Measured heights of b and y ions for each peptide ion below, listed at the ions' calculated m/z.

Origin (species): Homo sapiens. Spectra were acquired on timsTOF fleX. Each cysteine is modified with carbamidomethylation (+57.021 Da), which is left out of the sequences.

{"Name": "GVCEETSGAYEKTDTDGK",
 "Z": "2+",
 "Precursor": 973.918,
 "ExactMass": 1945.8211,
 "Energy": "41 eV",
 "data": {"204.134": [87.6, "y2"], "317.128": [55.5, "b3"], "319.161": [35.0, "y3"], "420.209": [32.8, "y4"], "446.170": [44.5, "b4"], "535.236": [61.3, "y5"], "575.213": [39.4, "b5"], "636.284": [88.3, "y6"], "676.261": [99.3, "b6"], "763.293": [51.1, "b7"], "764.378": [85.4, "y7"], "820.314": [66.4, "b8"], "891.351": [60.6, "b9"], "893.421": [100.0, "y8"], "1054.415": [10.9, "b10"], "1056.484": [52.5, "y9"], "1127.521": [63.5, "y10"], "1183.457": [7.3, "b11"], "1184.543": [59.1, "y11"], "1271.575": [17.5, "y12"], "1311.552": [57.7, "b12"], "1372.623": [82.5, "y13"], "1412.600": [21.2, "b13"], "1501.665": [40.9, "y14"], "1527.627": [34.3, "b14"], "1628.674": [7.3, "b15"], "1630.708": [23.4, "y15"]}}

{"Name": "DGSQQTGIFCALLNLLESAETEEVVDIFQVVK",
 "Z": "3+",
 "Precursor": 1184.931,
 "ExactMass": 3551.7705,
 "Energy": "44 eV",
 "data": {"473.308": [64.8, "y4"], "474.282": [100.0, "y8++"], "516.205": [71.9, "b5"], "620.377": [54.7, "y5"], "674.274": [53.9, "b7"], "733.461": [24.2, "y6"], "787.358": [42.2, "b8"], "848.488": [62.5, "y7"], "911.459": [59.4, "y16++"], "934.427": [51.6, "b9"], "947.556": [20.3, "y8"], "968.002": [67.2, "y17++"], "1046.625": [37.5, "y9"], "1094.457": [23.4, "b10"], "1165.494": [50.8, "b11"], "1175.667": [8.6, "y10"], "1194.649": [31.2, "y21++"], "1230.168": [50.0, "y22++"], "1278.578": [25.0, "b12"], "1304.710": [33.6, "y11"], "1391.662": [39.1, "b13"], "1534.800": [29.7, "y13"], "1605.837": [7.8, "y14"]}}

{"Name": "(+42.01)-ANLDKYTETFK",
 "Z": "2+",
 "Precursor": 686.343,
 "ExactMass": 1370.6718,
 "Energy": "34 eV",
 "data": {"228.098": [42.1, "b2"], "294.181": [72.2, "y2"], "395.229": [78.6, "y3"], "456.209": [37.3, "b4"], "625.319": [100.0, "y5"], "747.367": [52.4, "b6"], "788.383": [56.3, "y6"], "848.415": [23.0, "b7"], "916.477": [28.6, "y7"], "977.457": [69.0, "b8"], "1031.504": [19.8, "y8"], "1078.505": [23.0, "b9"]}}

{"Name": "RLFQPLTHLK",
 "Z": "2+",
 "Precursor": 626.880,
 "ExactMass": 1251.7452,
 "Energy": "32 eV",
 "data": {"260.197": [30.3, "y2"], "397.256": [18.8, "y3"], "417.261": [12.8, "b3"], "498.303": [28.1, "y4"], "545.319": [41.2, "b4"], "611.388": [13.1, "y5"], "642.372": [19.8, "b5"], "708.440": [49.8, "y6"], "755.456": [66.1, "b6"], "836.499": [21.7, "y7"], "856.504": [100.0, "b7"], "983.567": [34.2, "y8"], "993.563": [43.1, "b8"], "1096.651": [7.7, "y9"], "1106.647": [32.6, "b9"]}}

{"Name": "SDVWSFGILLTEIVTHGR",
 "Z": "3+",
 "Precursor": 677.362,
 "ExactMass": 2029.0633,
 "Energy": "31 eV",
 "data": {"369.199": [53.7, "y3"], "470.247": [49.6, "y4"], "488.214": [95.0, "b4"], "569.315": [52.1, "y5"], "575.246": [81.8, "b5"], "626.375": [64.5, "y11++"], "654.885": [100.0, "y12++"], "682.399": [45.5, "y6"], "728.420": [67.8, "y13++"], "771.936": [42.1, "y14++"], "811.442": [63.6, "y7"], "864.975": [51.2, "y15++"], "912.490": [45.5, "y8"], "914.509": [70.3, "y16++"], "1025.574": [41.3, "y9"], "1138.658": [48.8, "y10"]}}

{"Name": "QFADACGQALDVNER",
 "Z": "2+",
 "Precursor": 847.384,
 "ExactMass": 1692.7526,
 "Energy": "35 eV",
 "data": {"418.204": [25.4, "y3"], "462.198": [69.2, "b4"], "517.273": [35.4, "y4"], "533.235": [55.4, "b5"], "632.300": [100.0, "y5"], "693.266": [68.5, "b6"], "750.288": [52.3, "b7"], "816.421": [56.9, "y7"], "944.480": [18.5, "y8"], "949.383": [9.2, "b9"], "1001.501": [19.2, "y9"], "1062.467": [49.2, "b10"], "1161.532": [40.0, "y10"], "1276.563": [36.2, "b12"], "1347.596": [30.8, "y12"], "1519.648": [10.0, "b14"]}}

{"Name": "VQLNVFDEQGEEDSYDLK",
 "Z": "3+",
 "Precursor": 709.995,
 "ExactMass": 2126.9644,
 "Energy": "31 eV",
 "data": {"260.197": [26.8, "y2"], "341.218": [100.0, "b3"], "375.224": [28.3, "y3"], "455.261": [17.2, "b4"], "499.719": [47.0, "y8++"], "538.287": [22.7, "y4"], "554.330": [64.2, "b5"], "592.259": [53.0, "y10++"], "625.319": [30.8, "y5"], "656.781": [43.9, "y11++"], "701.398": [24.2, "b6"], "714.294": [31.8, "y12++"], "740.346": [39.4, "y6"], "787.828": [36.9, "y13++"], "816.425": [36.9, "b7"], "837.362": [54.1, "y14++"], "869.389": [33.8, "y7"], "945.468": [23.2, "b8"], "950.926": [35.4, "y16++"], "998.431": [27.3, "y8"], "1055.453": [23.7, "y9"], "1073.526": [58.1, "b9"], "1130.548": [7.1, "b10"], "1183.511": [43.4, "y10"], "1312.554": [19.7, "y11"], "1427.581": [16.2, "y12"]}}

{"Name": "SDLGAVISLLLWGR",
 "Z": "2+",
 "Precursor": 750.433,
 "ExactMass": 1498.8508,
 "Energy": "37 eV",
 "data": {"203.066": [38.1, "b2"], "232.140": [17.7, "y2"], "316.150": [20.4, "b3"], "373.172": [26.6, "b4"], "418.220": [24.4, "y3"], "444.209": [47.1, "b5"], "531.304": [17.7, "y4"], "543.277": [32.2, "b6"], "644.388": [28.9, "y5"], "656.361": [23.5, "b7"], "743.393": [29.4, "b8"], "757.472": [21.0, "y6"], "844.504": [100.0, "y7"], "856.477": [17.7, "b9"], "957.588": [79.8, "y8"], "969.562": [31.4, "b10"], "1056.656": [31.1, "y9"], "1082.646": [8.1, "b11"], "1127.693": [9.0, "y10"], "1184.715": [15.1, "y11"], "1268.725": [13.4, "b12"]}}